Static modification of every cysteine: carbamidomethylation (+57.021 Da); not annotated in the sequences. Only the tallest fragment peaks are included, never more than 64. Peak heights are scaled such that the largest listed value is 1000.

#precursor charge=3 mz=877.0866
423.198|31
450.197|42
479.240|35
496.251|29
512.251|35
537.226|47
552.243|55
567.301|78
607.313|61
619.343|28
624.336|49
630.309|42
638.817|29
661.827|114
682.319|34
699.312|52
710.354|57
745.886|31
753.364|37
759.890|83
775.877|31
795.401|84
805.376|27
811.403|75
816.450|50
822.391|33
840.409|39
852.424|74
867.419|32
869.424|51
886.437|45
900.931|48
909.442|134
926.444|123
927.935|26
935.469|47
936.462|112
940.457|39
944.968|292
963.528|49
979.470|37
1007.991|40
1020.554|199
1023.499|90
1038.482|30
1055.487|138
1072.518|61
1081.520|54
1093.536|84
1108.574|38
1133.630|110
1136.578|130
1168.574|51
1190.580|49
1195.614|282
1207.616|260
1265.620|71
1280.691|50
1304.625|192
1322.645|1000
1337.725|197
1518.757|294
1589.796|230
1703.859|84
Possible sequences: {"GPIENLFDHLADPVANNAWSYATN": 0.99}
Modified residues: none; Formula: C118H169N31O38; Calculated monoisotopic mass: 2628.2245 Da; Error: +5.1 ppm; Bond coverage: 13 of 23; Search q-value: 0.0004; Residues the ladder does not order: G1-L6, F7-D8, W19-S20, Y21-N24
Peak labels:
624.336	b6
886.437	b8 +FD
1023.499	b9 +H
512.251	b9 2+
1136.578	b10 +L
1207.616	b11 +A
1322.645	b12 +D
661.827	b12 2+
710.354	b13 2+ +P
1518.757	b14 +V
759.890	b14 2+
1589.796	b15 +A
795.401	b15 2+
1703.859	b16 +N
852.424	b16 2+
909.442	b17 2+ +N
944.968	b18 2+ +A
1081.520	b20 2+ +WS
450.197	y4-H2O
537.226	y5-H2O
607.313	b6-NH3
1190.580	b11-NH3
1304.625	b12-H2O
900.931	b17-NH3 2+
936.462	b18-NH3 2+
1072.518	b20-H2O 2+
496.251	internal PVANN

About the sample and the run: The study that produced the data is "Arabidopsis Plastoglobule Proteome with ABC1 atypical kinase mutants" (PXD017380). Taxonomy: Arabidopsis thaliana. Conditions of this sample: strain: Col-0; time: 2.5 weeks growth; medium: soil, 16 hour photoperiod. Proteolysis: trypsin. The peptides were measured on Q Exactive.